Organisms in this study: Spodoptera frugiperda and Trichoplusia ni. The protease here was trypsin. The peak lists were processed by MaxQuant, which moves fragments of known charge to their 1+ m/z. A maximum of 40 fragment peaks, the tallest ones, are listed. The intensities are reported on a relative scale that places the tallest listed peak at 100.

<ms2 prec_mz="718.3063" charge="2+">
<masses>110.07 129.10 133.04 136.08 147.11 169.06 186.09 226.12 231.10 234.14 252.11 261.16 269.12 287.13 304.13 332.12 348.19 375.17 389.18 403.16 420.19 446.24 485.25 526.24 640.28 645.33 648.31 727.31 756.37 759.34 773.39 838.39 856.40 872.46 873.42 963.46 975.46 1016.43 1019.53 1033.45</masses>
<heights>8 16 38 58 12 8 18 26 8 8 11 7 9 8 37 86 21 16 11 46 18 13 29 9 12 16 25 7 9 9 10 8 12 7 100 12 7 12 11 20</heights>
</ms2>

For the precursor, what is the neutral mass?
1434.598 Da, the result of (m/z minus 1.00728) times 2.

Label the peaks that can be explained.
imm(H) (110.07); y1-H2O (129.10); imm(C(cam)) (133.04); imm(Y) (136.08); y1 (147.11); b2 (169.06); int(PQ) (226.12); y2 (234.14); int(HN) (252.11); a3 (304.13); b3 (332.12); y3 (348.19); a4 (375.17); int(PQY) (389.18); b4 (403.16); y4 (485.25); int(PQYH) (526.24); int(PQYHN) (640.28); y5 (648.31); int(PQYHNS) (727.31); y6-NH3 (759.34); y7-NH3 (856.40); y7 (873.42); y8-NH3 (1016.43); y8 (1033.45)

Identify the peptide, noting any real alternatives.
(pyro)-QGYAC(cam)PQYHNSK
Posterior probability: 0.99

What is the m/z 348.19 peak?
m/z 348.19 corresponds to y3, i.e. the last 3 residues (NSK), charge 1+.

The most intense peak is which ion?
m/z 873.42 is labelled y7, which refers to the last 7 residues (PQYHNSK), charge 1+.

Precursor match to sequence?
Calculated m/z 718.3066 implies an error of -0.4 ppm.

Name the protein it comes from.
RING finger protein unkempt isoform X1 (LOC118264140, A0A9R0CXD1, Spodoptera frugiperda), residues 216 to 227; number of other genes with the same peptide: 2.